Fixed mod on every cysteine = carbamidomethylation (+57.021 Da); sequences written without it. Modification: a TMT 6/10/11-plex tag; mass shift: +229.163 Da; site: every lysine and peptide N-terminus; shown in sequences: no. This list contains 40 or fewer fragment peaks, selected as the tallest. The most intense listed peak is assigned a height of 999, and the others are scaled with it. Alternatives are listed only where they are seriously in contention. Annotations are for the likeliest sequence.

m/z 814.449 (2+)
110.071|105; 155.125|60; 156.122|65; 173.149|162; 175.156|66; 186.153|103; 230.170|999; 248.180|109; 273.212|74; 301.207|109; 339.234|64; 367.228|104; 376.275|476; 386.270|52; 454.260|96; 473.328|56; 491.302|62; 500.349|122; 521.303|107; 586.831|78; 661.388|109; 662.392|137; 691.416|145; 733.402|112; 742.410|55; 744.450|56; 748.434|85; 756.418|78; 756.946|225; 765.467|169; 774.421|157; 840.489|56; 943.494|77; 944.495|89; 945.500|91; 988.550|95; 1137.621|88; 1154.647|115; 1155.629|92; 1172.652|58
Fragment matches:
* 376.275 = y(1)
* 491.302 = y(2)
* 691.416 = y(4)
* 386.270 = b(1)
* 988.550 = y(7)-H3PO4
* 1154.647 = b(8)-H3PO4
* 765.467 = precursor-H3PO4^2+
* 230.170 = intact tag
Candidate sequences:
  RRS(+79.97)LDSIDK, likely, 75%
  RRSLDS(+79.97)IDK, long shot, 20%
  RRS(+79.97)LDSLDK, long shot, 5%

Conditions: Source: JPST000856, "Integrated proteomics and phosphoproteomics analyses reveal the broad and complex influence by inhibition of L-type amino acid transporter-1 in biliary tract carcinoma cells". The sample was sourced from Homo sapiens. Recorded for this sample: strain: HuCCT1; material: biliary tract cancer cells; extract: IMAC phosphopeptide enrichment. Cleaved with trypsin. MS used: Q Exactive.